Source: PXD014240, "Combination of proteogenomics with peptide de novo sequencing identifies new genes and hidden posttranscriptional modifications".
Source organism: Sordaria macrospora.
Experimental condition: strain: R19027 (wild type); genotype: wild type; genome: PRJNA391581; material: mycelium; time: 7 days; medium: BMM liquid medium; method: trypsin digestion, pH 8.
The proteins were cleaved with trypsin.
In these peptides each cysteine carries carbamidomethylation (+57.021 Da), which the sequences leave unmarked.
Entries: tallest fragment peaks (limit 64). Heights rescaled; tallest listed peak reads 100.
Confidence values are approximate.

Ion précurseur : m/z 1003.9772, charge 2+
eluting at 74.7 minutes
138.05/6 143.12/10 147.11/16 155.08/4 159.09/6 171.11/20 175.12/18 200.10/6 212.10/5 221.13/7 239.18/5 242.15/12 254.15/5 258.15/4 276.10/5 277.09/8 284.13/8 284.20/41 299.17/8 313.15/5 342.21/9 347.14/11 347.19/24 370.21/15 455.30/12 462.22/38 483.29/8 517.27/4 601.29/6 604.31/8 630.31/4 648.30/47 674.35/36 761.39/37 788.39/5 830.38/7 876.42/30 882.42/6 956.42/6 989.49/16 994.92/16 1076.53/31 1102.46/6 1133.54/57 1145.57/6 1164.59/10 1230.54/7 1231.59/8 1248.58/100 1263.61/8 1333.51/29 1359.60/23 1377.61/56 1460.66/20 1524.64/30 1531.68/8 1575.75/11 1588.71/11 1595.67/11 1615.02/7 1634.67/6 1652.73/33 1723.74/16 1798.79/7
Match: GIIAGAM[Oxidation]EN[Deamidated]GSLDLWDAEK
Estimated confidence: high
Modifications: oxidation on M7 and deamidation on N9
Error: +4.8 ppm
Source protein: Protein transport protein SEC31 (SMACR_06728, A0A8S8ZL78)
Protein positions: 85-103
Species: Sordaria macrospora
Residues whose order the peaks leave open: G1-I2, A17-E18
Ions assigned: y11+ at 1248.58; y10+ at 1133.54; y12+ at 1377.61; y5+ at 648.30; b3+ at 284.20; y4+ at 462.22; y6+ at 761.39; y15+ at 1652.73; y9+ at 1076.53; y13+ at 1524.64; y7+ at 876.42; y3+ at 347.19; y12-H2O+ at 1359.60; y13-CH4SO+ at 1460.66; b2+ at 171.11; y1+ at 147.11; y16+ at 1723.74; y8+ at 989.49; a6+ at 455.30; internal IAG at 242.15; y15-CH4SO+ at 1588.71; y14+ at 1595.67; a2+ at 143.12; y14-CH4SO+ at 1531.68; b6+ at 483.29; internal M[Oxidation]E at 277.09; y11-H2O+ at 1230.54; immonium W at 159.09; internal AGA at 200.10; y15-H2O+ at 1634.67; internal GAM[Oxidation] at 276.10; y2-H2O+ at 258.15